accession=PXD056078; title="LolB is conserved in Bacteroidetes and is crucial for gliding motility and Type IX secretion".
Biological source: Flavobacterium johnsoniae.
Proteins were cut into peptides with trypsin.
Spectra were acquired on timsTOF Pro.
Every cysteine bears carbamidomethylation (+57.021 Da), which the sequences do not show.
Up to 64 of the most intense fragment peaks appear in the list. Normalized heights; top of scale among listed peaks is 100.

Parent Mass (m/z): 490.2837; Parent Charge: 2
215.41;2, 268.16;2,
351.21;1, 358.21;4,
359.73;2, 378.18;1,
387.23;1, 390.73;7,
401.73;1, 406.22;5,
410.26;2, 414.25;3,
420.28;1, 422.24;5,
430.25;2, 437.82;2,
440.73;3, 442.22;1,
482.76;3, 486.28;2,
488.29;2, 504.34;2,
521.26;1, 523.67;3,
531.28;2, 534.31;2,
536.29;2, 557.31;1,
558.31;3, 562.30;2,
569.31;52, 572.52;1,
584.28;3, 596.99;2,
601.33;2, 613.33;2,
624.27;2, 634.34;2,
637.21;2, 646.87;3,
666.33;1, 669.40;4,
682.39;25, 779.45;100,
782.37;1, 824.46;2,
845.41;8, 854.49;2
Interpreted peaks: 358.21: int PIF, 422.24: y4, 569.31: y5, 682.39: y6, 779.45: y7
Rank 1: SLPIFAGFK
Confidence: favoured, 80%
Other candidates: SLPLFAGFK (outside chance, 15%)
Neutral mass: 978.553 Da